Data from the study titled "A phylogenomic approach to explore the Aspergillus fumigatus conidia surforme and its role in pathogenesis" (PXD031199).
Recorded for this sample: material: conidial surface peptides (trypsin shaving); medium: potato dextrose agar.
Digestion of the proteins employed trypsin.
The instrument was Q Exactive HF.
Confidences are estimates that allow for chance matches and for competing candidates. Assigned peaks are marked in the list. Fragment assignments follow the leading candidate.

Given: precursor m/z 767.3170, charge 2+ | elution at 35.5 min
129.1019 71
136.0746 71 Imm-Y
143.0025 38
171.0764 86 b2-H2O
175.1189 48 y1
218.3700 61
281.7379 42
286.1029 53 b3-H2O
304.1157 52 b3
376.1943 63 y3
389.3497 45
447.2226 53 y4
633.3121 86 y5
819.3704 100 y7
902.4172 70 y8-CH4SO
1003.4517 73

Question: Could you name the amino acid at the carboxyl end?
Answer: R (arginine).

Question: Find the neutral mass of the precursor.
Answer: 1532.619 Da, the result of (m/z minus 1.00728) times 2.

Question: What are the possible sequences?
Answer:
- STDYTM[+15.9949]GEWASNR (99%)

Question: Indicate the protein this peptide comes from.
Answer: Extracellular metalloproteinase mep (mep, P46075, Aspergillus fumigatus), residues 478 to 490.